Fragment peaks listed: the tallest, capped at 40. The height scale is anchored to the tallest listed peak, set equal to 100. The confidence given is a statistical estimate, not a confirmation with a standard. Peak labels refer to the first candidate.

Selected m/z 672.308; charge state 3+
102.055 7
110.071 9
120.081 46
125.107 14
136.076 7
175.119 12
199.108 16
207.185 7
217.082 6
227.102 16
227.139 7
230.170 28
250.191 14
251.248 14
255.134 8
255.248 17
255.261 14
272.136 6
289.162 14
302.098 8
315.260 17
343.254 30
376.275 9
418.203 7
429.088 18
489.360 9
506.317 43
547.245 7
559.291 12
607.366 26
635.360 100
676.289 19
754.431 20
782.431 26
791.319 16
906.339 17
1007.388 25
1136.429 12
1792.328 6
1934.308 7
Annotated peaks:
- 102.055: imm E
- 120.081: imm F
- 136.076: imm Y
- 175.119: y1+
- 199.108: int PE-CO
- 217.082: int TD
- 227.102: int PE
- 230.170: whole tag
- 272.136: y2-NH3+
- 289.162: y2+
- 315.260: a1+
- 343.254: b1+
- 418.203: y3+
- 506.317: b2+
- 547.245: y4+
- 607.366: a3+
- 635.360: b3+
- 676.289: y5+
- 754.431: a4+
- 782.431: b4+
- 791.319: y6+
- 906.339: y7+
- 1007.388: y8+
- 1136.429: y9+
Top candidate: [TMT6plex]-IYEFPETDDEEENR
Est. probability: 0.99
Intensity explained: 75%; Cleavages seen: 13 of 13; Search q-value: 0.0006; Observed mass: 2013.902 Da; Residues the ladder does not order: none

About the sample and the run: Source species: Cyprinodon variegatus. The sample: run type: fraction series; material: liver; sex: male; TMT mix: 5 ethinyl estradiol 100 ng/L pools and 5 solvent control (DMSO) pools; time: 7 days exposure. Cleaved with trypsin. Data were collected on LTQ Orbitrap Elite.